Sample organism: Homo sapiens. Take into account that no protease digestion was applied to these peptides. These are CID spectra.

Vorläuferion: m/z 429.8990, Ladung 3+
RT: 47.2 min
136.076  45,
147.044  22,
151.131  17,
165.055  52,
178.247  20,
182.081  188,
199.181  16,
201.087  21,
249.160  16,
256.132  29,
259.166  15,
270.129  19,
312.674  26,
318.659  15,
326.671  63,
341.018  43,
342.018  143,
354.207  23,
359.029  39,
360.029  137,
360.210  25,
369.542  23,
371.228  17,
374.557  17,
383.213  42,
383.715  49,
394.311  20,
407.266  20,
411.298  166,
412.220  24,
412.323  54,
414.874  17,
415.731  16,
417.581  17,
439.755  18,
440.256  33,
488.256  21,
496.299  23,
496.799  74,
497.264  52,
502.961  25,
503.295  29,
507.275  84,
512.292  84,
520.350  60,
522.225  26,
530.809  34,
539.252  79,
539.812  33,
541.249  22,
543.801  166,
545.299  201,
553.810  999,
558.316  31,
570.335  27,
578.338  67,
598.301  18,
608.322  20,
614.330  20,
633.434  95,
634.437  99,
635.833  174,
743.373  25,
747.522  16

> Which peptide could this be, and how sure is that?
QRFLERYIY
Match probability: 99%

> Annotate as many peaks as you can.
immonium Y: 136.076
y1: 182.081
b6(2+): 415.731
b7(2+): 497.264
b8-NH3(2+): 545.299
b8(2+): 553.810
y4: 614.330
y5: 743.373

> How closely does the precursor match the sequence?
From the calculated m/z, 429.8997, an error of -1.5 ppm follows.

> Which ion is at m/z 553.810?
m/z 553.810 is identified as b8(2+), representing the first 8 residues (QRFLERYI), charge 2+.

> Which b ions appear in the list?
b6, b7 and b8.

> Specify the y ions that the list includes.
y1, y4 and y5.